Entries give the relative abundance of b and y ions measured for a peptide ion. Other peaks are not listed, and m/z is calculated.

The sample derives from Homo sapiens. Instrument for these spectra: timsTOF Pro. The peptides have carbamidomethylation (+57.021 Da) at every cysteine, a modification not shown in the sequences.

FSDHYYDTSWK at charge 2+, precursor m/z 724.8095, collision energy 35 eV
487.194 645 b4
521.272 999 y4
650.257 699 b5
813.320 407 b6
928.347 283 b7
962.425 893 y7
1099.484 654 y8
1116.427 159 b9
1214.511 645 y9
1301.543 742 y10

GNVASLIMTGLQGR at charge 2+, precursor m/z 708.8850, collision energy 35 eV
429.209 982 b5
530.305 917 y5
542.293 999 b6
631.352 786 y6
655.377 557 b7
762.393 573 y7
875.477 941 y8
988.561 786 y9
1075.593 205 y10
1146.630 590 y11

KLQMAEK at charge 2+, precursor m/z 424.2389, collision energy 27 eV
347.193 999 y3
478.233 550 y4
572.323 572 b5
606.292 507 y5
701.365 384 b6
719.376 275 y6

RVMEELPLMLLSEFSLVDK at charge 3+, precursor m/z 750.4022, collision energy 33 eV
262.140 474 y2
361.208 854 y3
474.292 352 y4
484.765 670 b8 2+
519.279 396 y9 2+
550.286 921 b9 2+
561.324 608 y5
645.302 597 b5
663.370 631 b11 2+
708.393 486 y6
746.410 670 y13 2+
758.387 335 b6
771.407 586 b13 2+
837.435 279 y7
924.467 636 y8
968.523 893 b8
997.515 999 y17 2+
1037.551 61 y9
1099.564 486 b9
1150.635 357 y10

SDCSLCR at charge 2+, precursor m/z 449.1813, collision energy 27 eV
363.097 349 b3
448.234 486 y3
535.266 561 y4
695.296 999 y5
810.323 274 y6

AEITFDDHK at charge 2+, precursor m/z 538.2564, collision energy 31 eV
201.087 248 b2
284.172 239 y2
314.171 141 b3
399.199 347 y3
514.226 274 y4
661.294 420 y5
677.314 110 b6
762.342 999 y6
875.426 637 y7
1004.468 208 y8

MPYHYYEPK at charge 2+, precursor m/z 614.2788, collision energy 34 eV
244.166 496 y2
373.208 425 y3
529.223 397 b4
536.271 397 y4
692.286 340 b5
699.335 545 y5
836.394 638 y6
855.349 701 b6
984.392 524 b7
999.457 999 y7
1096.510 460 y8

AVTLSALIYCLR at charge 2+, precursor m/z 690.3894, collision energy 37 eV
448.234 947 y3
611.297 783 y4
724.381 577 y5
837.465 330 y6
908.502 999 y7
995.534 824 y8
1108.618 752 y9

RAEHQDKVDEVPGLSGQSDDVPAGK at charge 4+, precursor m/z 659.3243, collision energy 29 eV
311.656 559 b5 2+
372.224 536 y4
433.217 299 b7 2+
494.247 56 b4
540.265 491 b9 2+
586.320 220 y6
654.321 491 b11 2+
701.346 999 y7
731.358 813 b13 2+
737.333 322 b6
787.900 333 b14 2+
788.378 502 y8
831.416 982 b15 2+
916.437 390 y9
964.496 305 b8
973.458 621 y10
1060.491 508 y11
1082.499 914 b20 2+

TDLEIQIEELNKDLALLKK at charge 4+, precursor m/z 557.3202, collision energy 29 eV
388.292 826 y3
459.209 496 b4
572.293 448 b5
572.413 614 y5
685.497 999 y6
700.351 409 b6
707.419 802 y12 2+
763.961 865 y13 2+
800.524 645 y7
827.991 614 y14 2+
928.619 362 y8

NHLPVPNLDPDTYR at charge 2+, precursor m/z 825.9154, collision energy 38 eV
365.193 719 b3
439.230 519 y3
561.314 647 b5
651.310 352 y5
993.464 368 y8
1000.521 815 b9
1090.516 536 y9
1286.638 999 y11

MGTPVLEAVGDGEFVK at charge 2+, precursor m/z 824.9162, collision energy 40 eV
290.117 346 b3
393.250 479 y3
486.238 463 b5
522.292 242 y4
579.314 334 y5
599.322 314 b6
694.341 266 y6
728.365 427 b7
751.362 524 y7
799.402 330 b8
850.430 189 y8
898.470 282 b9
921.468 999 y9
1050.510 294 y10
1070.519 310 b11
1163.594 258 y11
1256.583 359 b13
1262.663 246 y12
1359.715 580 y13

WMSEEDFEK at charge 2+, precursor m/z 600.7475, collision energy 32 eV
318.127 553 b2
423.224 659 y3
538.251 584 y4
667.293 999 y5
796.336 867 y6
883.368 672 y7
925.340 628 b7
1014.408 490 y8